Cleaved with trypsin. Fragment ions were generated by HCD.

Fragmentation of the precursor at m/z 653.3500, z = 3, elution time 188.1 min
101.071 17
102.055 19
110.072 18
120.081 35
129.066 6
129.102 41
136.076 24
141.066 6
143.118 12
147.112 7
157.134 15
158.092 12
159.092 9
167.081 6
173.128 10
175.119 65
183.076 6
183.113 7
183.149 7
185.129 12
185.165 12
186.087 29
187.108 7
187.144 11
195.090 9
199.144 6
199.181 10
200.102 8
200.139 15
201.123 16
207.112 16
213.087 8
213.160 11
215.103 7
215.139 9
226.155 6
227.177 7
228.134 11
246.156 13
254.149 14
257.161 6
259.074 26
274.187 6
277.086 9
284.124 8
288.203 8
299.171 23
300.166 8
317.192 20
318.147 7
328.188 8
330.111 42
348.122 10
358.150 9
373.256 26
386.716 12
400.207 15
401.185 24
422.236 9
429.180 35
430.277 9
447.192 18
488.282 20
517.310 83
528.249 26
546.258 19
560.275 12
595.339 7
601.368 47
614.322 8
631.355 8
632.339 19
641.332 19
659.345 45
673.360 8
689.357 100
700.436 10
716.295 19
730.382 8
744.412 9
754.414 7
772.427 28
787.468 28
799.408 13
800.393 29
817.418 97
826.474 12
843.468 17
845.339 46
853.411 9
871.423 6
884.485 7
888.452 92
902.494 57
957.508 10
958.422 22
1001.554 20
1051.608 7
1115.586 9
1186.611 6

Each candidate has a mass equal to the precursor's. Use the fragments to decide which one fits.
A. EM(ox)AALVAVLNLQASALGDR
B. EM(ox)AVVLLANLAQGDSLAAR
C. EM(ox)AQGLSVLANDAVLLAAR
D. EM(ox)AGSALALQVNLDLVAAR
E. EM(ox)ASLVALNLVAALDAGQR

Answer: B
Series b and y, matched ions: 5 for A, 19 for B, 6 for C, 5 for D and 6 for E.

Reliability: 99%
Assignments: y7 689.357, y8 817.418, y9 888.452, y5 517.310, y1 175.119, b6 659.345, b3-H2O 330.111, b4-H2O 429.180, internal AN 186.087, y8-NH3 800.393, b7 772.427, b5-H2O 528.249, b2-H2O 259.074, internal LAN 299.171, y3 317.192, a1 102.055, y6 632.339, b6-H2O 641.332, b5 546.258, b4 447.192, b8 843.468, imm. Q 101.071, internal SL 201.123, y8-H2O++ 400.207, internal LA-CO 157.134, internal NL-CO 200.139, y8-H2O 799.408, y2 246.156, internal VL-CO 185.165, internal LA 185.129, y1-NH3 158.092, internal VL 213.160, internal NL 228.134, b9 957.508, internal SL-CO 173.128, b3 348.122, internal LL-CO 199.181, y4 430.277, b2 277.086, y11 1115.586, internal AQ 200.102, b2-CH4SO 213.087, y3-NH3 300.166, y6-H2O 614.322, b3-CH4SO 284.124, internal LL 227.177, internal M(ox)AV 318.147, b7-H2O 754.414, internal SL-H2O 183.113, y9-NH3 871.423, y12 1186.611, internal VV 199.144